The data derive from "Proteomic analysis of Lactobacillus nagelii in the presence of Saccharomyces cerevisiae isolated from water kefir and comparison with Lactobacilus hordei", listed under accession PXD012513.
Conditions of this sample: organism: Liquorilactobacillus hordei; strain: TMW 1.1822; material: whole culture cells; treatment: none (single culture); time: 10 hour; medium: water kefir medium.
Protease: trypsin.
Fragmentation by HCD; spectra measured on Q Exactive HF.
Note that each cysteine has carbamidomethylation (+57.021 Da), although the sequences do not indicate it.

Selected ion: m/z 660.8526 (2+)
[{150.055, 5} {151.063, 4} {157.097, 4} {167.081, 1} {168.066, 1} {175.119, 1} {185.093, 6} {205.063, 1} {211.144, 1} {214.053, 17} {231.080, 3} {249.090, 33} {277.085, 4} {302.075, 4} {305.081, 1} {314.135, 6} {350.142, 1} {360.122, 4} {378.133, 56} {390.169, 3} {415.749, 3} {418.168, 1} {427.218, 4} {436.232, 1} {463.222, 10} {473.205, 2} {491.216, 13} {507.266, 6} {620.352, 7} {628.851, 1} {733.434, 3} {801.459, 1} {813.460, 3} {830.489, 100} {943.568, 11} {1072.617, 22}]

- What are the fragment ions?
  175.119 y1, 185.093 b2-CH4SO, 211.144 LP internal, 231.080 b2-H2O, 249.090 b2, 277.085 M(+15.99)E internal, 314.135 b3-CH4SO, 350.142 a3, 360.122 b3-H2O, 378.133 b3, 390.169 M(+15.99)EL internal, 415.749 y7 2+, 427.218 b4-CH4SO, 436.232 y3, 463.222 a4, 473.205 b4-H2O, 491.216 b4, 507.266 y4, 620.352 y5, 628.851 precursor-CH4SO 2+, 733.434 y6, 813.460 y7-NH3, 830.489 y7, 943.568 y8, 1072.617 y9

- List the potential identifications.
  TM(+15.99)ELPIIANFR [99%]

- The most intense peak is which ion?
  Peak m/z 830.489 -> y7: the last 7 residues (PIIANFR), charge 1+.

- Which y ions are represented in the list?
  y1, y3, y4, y5, y6, y7, y8 and y9.

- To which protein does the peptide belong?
  DNA-directed RNA polymerase subunit beta' (rpoC, A0A3Q8CS41, Liquorilactobacillus hordei), residues 760 to 770.